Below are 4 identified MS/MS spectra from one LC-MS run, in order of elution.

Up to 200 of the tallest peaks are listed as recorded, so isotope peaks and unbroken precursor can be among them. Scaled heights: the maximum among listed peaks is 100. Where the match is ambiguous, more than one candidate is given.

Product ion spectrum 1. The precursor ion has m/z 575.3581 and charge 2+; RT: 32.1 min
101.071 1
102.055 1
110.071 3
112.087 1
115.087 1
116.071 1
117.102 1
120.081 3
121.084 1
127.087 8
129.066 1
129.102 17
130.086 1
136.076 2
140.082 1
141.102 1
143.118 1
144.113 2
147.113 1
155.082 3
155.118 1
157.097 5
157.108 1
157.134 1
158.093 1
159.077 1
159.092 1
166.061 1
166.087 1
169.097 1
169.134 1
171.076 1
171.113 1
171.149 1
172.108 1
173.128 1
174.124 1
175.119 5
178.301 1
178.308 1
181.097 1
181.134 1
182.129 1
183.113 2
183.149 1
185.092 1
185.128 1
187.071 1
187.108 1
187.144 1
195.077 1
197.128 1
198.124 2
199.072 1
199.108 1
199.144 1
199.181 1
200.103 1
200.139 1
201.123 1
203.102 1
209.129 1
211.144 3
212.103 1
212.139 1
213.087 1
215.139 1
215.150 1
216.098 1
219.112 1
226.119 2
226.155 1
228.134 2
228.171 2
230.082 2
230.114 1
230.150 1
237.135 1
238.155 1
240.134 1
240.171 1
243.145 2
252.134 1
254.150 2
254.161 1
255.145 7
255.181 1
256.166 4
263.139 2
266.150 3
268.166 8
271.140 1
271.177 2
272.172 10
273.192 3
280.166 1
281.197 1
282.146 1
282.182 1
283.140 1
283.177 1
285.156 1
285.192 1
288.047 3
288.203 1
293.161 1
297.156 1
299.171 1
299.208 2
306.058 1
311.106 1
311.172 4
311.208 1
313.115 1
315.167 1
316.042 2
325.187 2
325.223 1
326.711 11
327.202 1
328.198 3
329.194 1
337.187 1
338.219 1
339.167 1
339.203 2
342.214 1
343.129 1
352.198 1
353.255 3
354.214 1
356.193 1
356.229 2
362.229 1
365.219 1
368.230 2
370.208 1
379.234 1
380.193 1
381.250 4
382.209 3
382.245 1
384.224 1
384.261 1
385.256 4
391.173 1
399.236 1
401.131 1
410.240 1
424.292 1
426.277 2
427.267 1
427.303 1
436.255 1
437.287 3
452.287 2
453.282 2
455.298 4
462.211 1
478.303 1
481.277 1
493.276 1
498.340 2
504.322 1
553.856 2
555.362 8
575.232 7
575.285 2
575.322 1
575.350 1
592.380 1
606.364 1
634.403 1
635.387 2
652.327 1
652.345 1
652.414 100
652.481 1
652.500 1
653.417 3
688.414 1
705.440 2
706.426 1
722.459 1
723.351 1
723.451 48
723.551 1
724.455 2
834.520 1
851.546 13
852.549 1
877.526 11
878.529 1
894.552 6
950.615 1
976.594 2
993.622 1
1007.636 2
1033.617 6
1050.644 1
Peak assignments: [(175.12, "y1 +R"), (272.17, "y2 +P"), (385.26, "y3 +I"), (498.34, "y4 +I"), (555.36, "y5 +G"), (652.41, "y6 +P"), (326.71, "y6++"), (723.45, "y7 +A"), (362.23, "y7++"), (894.55, "y8 +K[Carbamyl]"), (993.62, "y9 +V"), (1050.64, "y10 +G"), (157.10, "b2 +VG"), (256.17, "b3 +V"), (427.27, "b4 +K[Carbamyl]"), (157.11, "y1-H2O"), (158.09, "y1-NH3"), (254.16, "y2-H2O"), (255.15, "y2-NH3"), (368.23, "y3-NH3"), (635.39, "y6-NH3"), (706.43, "y7-NH3"), (877.53, "y8-NH3"), (976.59, "y9-NH3"), (1033.62, "y10-NH3"), (238.16, "b3-H2O"), (410.24, "b4-NH3"), (481.28, "b5-NH3"), (129.10, "a2"), (228.17, "a3"), (127.09, "internal PG-CO"), (141.10, "internal AP-CO"), (143.12, "internal GI-CO"), (155.08, "internal PG"), (169.10, "internal AP"), (171.11, "internal GI"), (183.15, "internal IP-CO"), (211.14, "internal IP"), (215.15, "internal K[Carbamyl]A-CO"), (226.12, "internal APG"), (243.15, "internal K[Carbamyl]A"), (268.17, "internal PGI"), (271.18, "internal VK[Carbamyl]"), (328.20, "internal GVK[Carbamyl]"), (339.20, "internal APGI"), (342.21, "internal VK[Carbamyl]A"), (381.25, "internal PGII"), (399.24, "internal GVK[Carbamyl]A"), (478.30, "internal PGIIP"), (112.09, "imm. R-NH3"), (653.42, "y6 M+1"), (724.46, "y7 M+1"), (878.53, "y8-NH3 M+1")]
Match: VGVK[Carbamyl]APGIIPR
Confidence: 0.90
Next best: none in contention
Monoisotopic mass: 1148.7030 Da | Organism: Scylla paramamosain | Residues whose order the peaks leave open: none

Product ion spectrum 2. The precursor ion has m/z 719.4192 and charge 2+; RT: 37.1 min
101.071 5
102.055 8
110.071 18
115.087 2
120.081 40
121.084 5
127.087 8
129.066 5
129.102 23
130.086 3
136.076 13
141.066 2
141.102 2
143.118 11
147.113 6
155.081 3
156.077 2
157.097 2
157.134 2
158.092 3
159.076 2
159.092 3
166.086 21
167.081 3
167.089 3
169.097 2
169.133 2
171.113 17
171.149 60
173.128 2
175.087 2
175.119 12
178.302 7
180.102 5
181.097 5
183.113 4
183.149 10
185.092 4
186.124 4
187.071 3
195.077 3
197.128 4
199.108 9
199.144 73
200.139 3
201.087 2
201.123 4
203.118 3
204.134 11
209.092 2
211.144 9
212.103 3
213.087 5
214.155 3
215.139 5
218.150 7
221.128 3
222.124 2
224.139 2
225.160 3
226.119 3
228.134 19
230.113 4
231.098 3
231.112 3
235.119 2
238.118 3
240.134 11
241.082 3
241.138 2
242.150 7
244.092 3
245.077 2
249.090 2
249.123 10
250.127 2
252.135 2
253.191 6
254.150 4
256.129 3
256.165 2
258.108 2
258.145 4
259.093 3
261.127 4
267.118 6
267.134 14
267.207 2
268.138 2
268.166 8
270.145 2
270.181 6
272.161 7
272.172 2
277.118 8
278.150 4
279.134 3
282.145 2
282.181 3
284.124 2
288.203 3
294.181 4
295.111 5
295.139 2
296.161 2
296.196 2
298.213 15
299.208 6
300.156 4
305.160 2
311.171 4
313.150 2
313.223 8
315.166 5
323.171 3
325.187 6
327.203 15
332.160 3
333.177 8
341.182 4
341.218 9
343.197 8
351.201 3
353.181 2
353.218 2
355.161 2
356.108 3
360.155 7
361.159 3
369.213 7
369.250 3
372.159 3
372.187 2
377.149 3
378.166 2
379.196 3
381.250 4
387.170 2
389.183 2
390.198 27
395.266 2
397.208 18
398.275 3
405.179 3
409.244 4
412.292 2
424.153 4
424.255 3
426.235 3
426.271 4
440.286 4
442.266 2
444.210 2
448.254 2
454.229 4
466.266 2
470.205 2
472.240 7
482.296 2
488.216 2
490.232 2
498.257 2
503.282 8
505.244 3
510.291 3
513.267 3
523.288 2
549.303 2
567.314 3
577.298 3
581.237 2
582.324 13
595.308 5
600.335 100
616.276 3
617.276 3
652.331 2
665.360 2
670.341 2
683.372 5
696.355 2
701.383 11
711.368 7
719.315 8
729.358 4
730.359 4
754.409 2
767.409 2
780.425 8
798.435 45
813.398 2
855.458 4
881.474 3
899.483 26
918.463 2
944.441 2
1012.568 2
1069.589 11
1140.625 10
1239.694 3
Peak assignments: [(147.11, "y1 +K"), (204.13, "y2 +G"), (333.18, "y3 +E"), (390.20, "y4 +G"), (503.28, "y5 +L"), (600.34, "y6 +P"), (701.38, "y7 +T"), (798.44, "y8 +P"), (899.48, "y9 +T"), (1012.57, "y10 +I"), (1069.59, "y11 +G"), (1140.63, "y12 +A"), (1239.69, "y13 +V"), (199.14, "b2 +VV"), (298.21, "b3 +V"), (369.25, "b4 +A"), (426.27, "b5 +G"), (129.10, "y1-H2O"), (130.09, "y1-NH3"), (186.12, "y2-H2O"), (315.17, "y3-H2O"), (372.19, "y4-H2O"), (582.32, "y6-H2O"), (683.37, "y7-H2O"), (780.43, "y8-H2O"), (881.47, "y9-H2O"), (171.15, "a2"), (398.28, "a5"), (101.07, "internal AG-CO"), (129.07, "internal AG"), (143.12, "internal VA-CO"), (159.08, "internal GE-CO"), (171.11, "internal VA"), (181.10, "internal TP-H2O"), (183.15, "internal PL-CO"), (187.07, "internal GE"), (197.13, "internal IT-H2O"), (199.11, "internal TP"), (211.14, "internal PL"), (215.14, "internal IT"), (228.13, "internal VAG"), (242.15, "internal AGI"), (244.09, "internal GEG"), (254.15, "internal GIT-H2O"), (268.17, "internal PLG"), (270.18, "internal VVA"), (272.16, "internal GIT"), (278.15, "internal PTP-H2O"), (282.15, "internal TPT-H2O"), (296.16, "internal PTP"), (300.16, "internal TPT"), (327.20, "internal VVAG"), (341.22, "internal VAGI"), (343.20, "internal AGIT"), (369.21, "internal GITP"), (397.21, "internal TPTP"), (409.24, "internal PTPL"), (454.23, "internal PLGEG"), (466.27, "internal PTPLG"), (595.31, "internal PTPLGE"), (102.06, "imm. E")]
Match: VVVAGITPTPLGEGK
Confidence: 0.99
Next best: none in contention
Monoisotopic mass: 1436.8239 Da | Organism: Scylla paramamosain | Residues whose order the peaks leave open: none

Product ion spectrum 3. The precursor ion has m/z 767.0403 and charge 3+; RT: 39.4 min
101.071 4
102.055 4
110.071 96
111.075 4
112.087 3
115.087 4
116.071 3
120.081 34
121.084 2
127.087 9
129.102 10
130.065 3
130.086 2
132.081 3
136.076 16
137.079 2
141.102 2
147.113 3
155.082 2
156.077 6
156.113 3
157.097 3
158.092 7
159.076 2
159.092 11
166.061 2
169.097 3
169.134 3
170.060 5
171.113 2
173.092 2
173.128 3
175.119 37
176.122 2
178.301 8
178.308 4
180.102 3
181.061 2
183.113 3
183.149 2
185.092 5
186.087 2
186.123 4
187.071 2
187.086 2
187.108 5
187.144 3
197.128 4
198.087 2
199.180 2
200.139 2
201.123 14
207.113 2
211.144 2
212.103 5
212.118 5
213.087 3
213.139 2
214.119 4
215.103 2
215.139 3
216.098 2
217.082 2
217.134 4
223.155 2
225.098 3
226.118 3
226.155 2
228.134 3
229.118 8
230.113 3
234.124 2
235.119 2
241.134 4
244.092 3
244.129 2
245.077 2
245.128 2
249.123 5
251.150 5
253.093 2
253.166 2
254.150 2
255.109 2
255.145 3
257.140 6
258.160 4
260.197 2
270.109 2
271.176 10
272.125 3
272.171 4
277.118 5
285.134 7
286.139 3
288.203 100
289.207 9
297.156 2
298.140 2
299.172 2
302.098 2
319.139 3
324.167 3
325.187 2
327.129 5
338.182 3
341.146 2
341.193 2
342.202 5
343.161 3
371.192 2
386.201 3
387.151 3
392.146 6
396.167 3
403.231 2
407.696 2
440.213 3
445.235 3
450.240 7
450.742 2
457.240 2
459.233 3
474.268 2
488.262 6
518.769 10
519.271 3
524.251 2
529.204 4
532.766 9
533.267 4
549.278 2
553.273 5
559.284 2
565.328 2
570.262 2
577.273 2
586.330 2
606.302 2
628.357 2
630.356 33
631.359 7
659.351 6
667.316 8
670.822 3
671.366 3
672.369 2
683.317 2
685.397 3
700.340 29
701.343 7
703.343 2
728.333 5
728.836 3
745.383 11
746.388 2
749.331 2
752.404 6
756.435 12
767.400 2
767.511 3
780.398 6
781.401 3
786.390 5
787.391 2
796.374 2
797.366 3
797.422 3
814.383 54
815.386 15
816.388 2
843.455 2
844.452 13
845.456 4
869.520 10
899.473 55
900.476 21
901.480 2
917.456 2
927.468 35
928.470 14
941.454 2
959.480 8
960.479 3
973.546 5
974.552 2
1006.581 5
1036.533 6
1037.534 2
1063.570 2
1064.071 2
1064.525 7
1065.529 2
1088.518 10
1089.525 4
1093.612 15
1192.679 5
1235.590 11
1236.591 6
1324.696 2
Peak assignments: [(175.12, "y1 +R"), (288.20, "y2 +I"), (403.23, "y3 +D"), (474.27, "y4 +A"), (630.36, "y6 +GV"), (745.38, "y7 +D"), (844.45, "y8 +V"), (959.48, "y9 +D"), (1088.52, "y10 +E"), (1235.59, "y11 +F"), (245.13, "b2 +FP"), (488.26, "b4 +SR"), (700.34, "b6 +PD"), (814.38, "b7 +N"), (407.70, "b7++"), (927.47, "b8 +I"), (1064.53, "b9 +H"), (532.77, "b9++"), (606.30, "b10++ +F"), (670.82, "b11++ +E"), (728.33, "b12++ +D"), (158.09, "y1-NH3"), (271.18, "y2-NH3"), (386.20, "y3-NH3"), (457.24, "y4-NH3"), (683.32, "b6-NH3"), (796.37, "b7-H2O"), (524.25, "b9-NH3++"), (217.13, "a2"), (786.39, "a7"), (899.47, "a8"), (1036.53, "a9"), (129.10, "internal GV-CO"), (157.10, "internal GV"), (159.08, "internal AD-CO"), (171.11, "internal VA"), (185.09, "internal PS"), (187.07, "internal AD"), (187.11, "internal DV-CO"), (200.14, "internal NI-CO"), (201.12, "internal DI-CO"), (213.09, "internal PD"), (215.10, "internal DV"), (217.08, "internal ED-CO"), (223.16, "internal IH-CO"), (228.13, "internal NI"), (229.12, "internal DI"), (245.08, "internal ED"), (249.12, "internal FE-CO"), (251.15, "internal IH"), (257.14, "internal HF-CO"), (272.13, "internal VDG"), (277.12, "internal FE"), (285.13, "internal HF"), (286.14, "internal VAD"), (327.13, "internal PDN"), (341.19, "internal PSR"), (343.16, "internal DNI"), (371.19, "internal VDGV"), (387.15, "internal DVDG"), (392.15, "internal FED"), (440.21, "internal PDNI"), (529.20, "internal HFED"), (553.27, "internal PSRPD"), (577.27, "internal PDNIH"), (667.32, "internal PSRPDN"), (102.06, "imm. E"), (110.07, "imm. H"), (112.09, "imm. R-NH3"), (120.08, "imm. F"), (111.08, "imm. H M+1"), (121.08, "imm. F M+1"), (176.12, "y1 M+1"), (289.21, "y2 M+1"), (533.27, "b9++ M+1"), (631.36, "y6 M+1"), (701.34, "b6 M+1"), (728.84, "b12++ M+1"), (746.39, "y7 M+1"), (787.39, "a7 M+1"), (815.39, "b7 M+1"), (816.39, "b7 M+2"), (845.46, "y8 M+1"), (900.48, "a8 M+1"), (901.48, "a8 M+2"), (928.47, "b8 M+1"), (960.48, "y9 M+1"), (1037.53, "a9 M+1"), (1065.53, "b9 M+1"), (1089.53, "y10 M+1"), (1236.59, "y11 M+1")]
Match: FPSRPDNIHFEDVDGVADIR
Confidence: 0.99
Next best: none in contention
Monoisotopic mass: 2298.1029 Da | Organism: Scylla paramamosain | Residues whose order the peaks leave open: F1-P2, S3-R4, P5-D6, G15-V16

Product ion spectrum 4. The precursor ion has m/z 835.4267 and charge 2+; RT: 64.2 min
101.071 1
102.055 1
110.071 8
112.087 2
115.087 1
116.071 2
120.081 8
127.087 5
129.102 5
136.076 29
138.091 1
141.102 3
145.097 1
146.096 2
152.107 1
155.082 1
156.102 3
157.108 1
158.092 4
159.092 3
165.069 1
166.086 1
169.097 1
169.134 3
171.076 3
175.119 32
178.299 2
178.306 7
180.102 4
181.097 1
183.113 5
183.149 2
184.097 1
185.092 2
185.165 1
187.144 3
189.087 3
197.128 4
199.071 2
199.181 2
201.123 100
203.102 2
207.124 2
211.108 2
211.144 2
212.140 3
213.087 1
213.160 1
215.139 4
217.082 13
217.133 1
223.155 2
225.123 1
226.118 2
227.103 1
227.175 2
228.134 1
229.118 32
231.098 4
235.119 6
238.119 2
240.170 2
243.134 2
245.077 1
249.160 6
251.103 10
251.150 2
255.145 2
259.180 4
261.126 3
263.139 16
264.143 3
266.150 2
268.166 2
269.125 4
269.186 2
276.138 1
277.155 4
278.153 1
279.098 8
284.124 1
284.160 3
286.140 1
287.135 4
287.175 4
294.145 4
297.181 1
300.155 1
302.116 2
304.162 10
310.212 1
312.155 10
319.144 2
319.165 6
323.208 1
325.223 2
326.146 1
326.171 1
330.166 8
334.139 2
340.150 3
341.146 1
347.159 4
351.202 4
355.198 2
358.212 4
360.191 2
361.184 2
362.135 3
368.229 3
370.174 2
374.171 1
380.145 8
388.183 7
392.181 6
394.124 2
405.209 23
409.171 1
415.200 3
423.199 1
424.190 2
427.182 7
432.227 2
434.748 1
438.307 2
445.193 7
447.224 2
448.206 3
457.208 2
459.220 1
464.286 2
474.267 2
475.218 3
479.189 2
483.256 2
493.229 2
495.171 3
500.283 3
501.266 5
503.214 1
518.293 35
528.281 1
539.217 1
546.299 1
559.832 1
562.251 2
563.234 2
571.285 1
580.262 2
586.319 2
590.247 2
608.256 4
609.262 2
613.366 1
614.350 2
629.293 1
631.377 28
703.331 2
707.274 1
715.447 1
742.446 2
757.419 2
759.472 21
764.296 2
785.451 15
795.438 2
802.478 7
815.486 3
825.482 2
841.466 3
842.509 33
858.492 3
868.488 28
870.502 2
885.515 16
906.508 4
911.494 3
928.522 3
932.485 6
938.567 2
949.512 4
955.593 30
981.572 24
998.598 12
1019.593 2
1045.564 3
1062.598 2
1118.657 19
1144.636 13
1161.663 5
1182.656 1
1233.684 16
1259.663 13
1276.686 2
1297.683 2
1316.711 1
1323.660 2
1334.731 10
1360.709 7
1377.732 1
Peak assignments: [(175.12, "y1 +R"), (304.16, "y2 +E"), (405.21, "y3 +T"), (518.29, "y4 +L"), (631.38, "y5 +I"), (802.48, "y6 +K[Carbamyl]"), (949.51, "y7 +M[Oxidation]"), (1062.60, "y8 +L"), (229.12, "b2 +DL"), (330.17, "b3 +T"), (445.19, "b4 +D"), (608.26, "b5 +Y"), (157.11, "y1-H2O"), (158.09, "y1-NH3"), (287.14, "y2-NH3"), (388.18, "y3-NH3"), (500.28, "y4-H2O"), (501.27, "y4-NH3"), (613.37, "y5-H2O"), (614.35, "y5-NH3"), (785.45, "y6-NH3"), (885.52, "y7-CH4SO"), (932.49, "y7-NH3"), (998.60, "y8-CH4SO"), (1045.56, "y8-NH3"), (1161.66, "y9-CH4SO"), (1276.69, "y10-CH4SO"), (1323.66, "y10-NH3"), (1377.73, "y11-CH4SO"), (211.11, "b2-H2O"), (312.16, "b3-H2O"), (427.18, "b4-H2O"), (590.25, "b5-H2O"), (703.33, "b6-H2O"), (201.12, "a2"), (580.26, "a5"), (187.14, "internal LT-CO"), (189.09, "internal TD-CO"), (197.13, "internal LT-H2O"), (199.07, "internal TD-H2O"), (199.18, "internal IL-CO"), (203.10, "internal TE-CO"), (213.09, "internal TE-H2O"), (215.14, "internal LT"), (217.08, "internal TD"), (227.18, "internal IL"), (231.10, "internal TE"), (249.16, "internal YL-CO"), (251.10, "internal DY-CO"), (261.13, "internal LM[Oxidation]"), (277.16, "internal YL"), (279.10, "internal DY"), (319.14, "internal M[Oxidation]K[Carbamyl]"), (362.14, "internal TDY-H2O"), (380.15, "internal TDY"), (392.18, "internal DYL"), (424.19, "internal YLM[Oxidation]"), (432.23, "internal LM[Oxidation]K[Carbamyl]"), (493.23, "internal LTDY"), (539.22, "internal DYLM[Oxidation]"), (102.06, "imm. E"), (112.09, "imm. R-NH3"), (136.08, "imm. Y"), (609.26, "b5 M+1")]
Match: DLTDYLM[Oxidation]K[Carbamyl]ILTER
Confidence: 0.90
Next best: none in contention
Monoisotopic mass: 1668.8393 Da | Residues whose order the peaks leave open: D1-L2

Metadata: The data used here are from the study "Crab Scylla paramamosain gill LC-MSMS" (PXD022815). The material is from Scylla paramamosain. For digestion, trypsin was used. The spectra come from Orbitrap Fusion Lumos, and fragmentation was by HCD.